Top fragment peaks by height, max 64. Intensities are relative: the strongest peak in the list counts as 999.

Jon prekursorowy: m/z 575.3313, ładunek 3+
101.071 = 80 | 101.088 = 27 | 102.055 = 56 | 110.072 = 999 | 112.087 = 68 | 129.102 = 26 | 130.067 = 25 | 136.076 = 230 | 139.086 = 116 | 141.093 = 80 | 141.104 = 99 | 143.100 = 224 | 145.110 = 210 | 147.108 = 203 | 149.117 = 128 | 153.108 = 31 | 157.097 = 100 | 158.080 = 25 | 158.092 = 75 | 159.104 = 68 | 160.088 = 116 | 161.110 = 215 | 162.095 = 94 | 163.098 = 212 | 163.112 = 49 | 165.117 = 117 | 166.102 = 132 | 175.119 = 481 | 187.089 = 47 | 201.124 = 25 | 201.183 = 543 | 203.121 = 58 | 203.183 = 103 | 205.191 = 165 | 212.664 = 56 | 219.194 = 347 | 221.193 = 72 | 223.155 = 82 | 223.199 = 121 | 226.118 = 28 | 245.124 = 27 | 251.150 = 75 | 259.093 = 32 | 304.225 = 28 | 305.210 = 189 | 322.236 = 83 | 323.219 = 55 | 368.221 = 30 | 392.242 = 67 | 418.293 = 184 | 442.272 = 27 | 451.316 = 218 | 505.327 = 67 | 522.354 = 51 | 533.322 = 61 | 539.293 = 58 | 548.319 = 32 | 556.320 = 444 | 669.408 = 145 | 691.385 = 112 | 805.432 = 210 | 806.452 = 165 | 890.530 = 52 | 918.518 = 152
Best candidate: (itraq8)-SLADNLHLPQGVR
How sure: secure
Close rivals: nothing close
PTMs: an iTRAQ 8-plex tag on the N-terminus | Elemental formula: C68[13C]7H126N23[15N]O22 | Calculated mass: 1722.9684 Da | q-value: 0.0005 | Observed mass: 1722.972 Da
Annotation:
101.071  immonium Q
110.072  immonium H
112.087  immonium R-NH3
158.092  y1-NH3
175.119  y1
305.210  whole tag
392.242  b1
505.327  b2
539.293  y5-NH3
556.320  y5
669.408  y6
691.385  b4
805.432  b5
806.452  y7
918.518  b6

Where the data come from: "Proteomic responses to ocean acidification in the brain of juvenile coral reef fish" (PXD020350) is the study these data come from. The origin of the sample is Acanthochromis polyacanthus. Conditions of this sample: material: whole brain; time: juvenile, 5 weeks old; extract: protein, tryptic peptides, SCX fractionated; mixed channels: control and elevated CO2 (short-term, long-term, inter-generational) for sensitive and tolerant parental phenotypes. Proteins were digested with trypsin. The peptides were measured on Q Exactive HF.